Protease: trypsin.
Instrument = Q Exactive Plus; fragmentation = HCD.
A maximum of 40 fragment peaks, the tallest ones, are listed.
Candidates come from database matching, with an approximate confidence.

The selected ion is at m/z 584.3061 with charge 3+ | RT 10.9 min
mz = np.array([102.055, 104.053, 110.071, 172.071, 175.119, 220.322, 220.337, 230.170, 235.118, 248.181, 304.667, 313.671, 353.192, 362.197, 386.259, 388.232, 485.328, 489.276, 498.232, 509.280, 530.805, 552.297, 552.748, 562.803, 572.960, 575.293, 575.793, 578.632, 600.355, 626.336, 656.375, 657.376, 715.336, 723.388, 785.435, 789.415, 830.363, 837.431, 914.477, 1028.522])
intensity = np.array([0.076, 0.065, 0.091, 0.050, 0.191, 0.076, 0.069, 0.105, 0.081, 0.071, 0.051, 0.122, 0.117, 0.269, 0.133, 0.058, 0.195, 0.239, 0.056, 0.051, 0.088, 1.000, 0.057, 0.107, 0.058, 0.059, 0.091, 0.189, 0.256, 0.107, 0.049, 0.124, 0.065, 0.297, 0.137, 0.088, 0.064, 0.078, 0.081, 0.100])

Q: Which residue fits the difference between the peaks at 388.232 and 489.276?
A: A residue mass of 101.048, that of threonine (T), matches the observed gap of 101.044.

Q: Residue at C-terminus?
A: Arginine (R)

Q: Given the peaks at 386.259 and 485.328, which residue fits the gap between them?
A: A difference of 99.069 is observed; it matches valine (V), residue mass 99.068.

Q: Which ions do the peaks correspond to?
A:
imm. E: 102.055
imm. H: 110.071
y1: 175.119
tag ion: 230.170
PH internal: 235.118
y5-H2O++: 304.667
y5++: 313.671
y6-H2O++: 353.192
y6++: 362.197
b2: 386.259
y3: 388.232
b3: 485.328
y4: 489.276
precursor-NH3+++: 578.632
b4: 600.355
y5: 626.336
b5: 657.376
y6: 723.388
b6: 785.435
y7: 837.431
b7: 914.477
b8: 1028.522

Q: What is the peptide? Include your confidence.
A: (tmt)-GVVDGQENPHTVNR
Assignment confidence: 99%

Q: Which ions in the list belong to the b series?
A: b2, b3, b4, b5, b6, b7 and b8.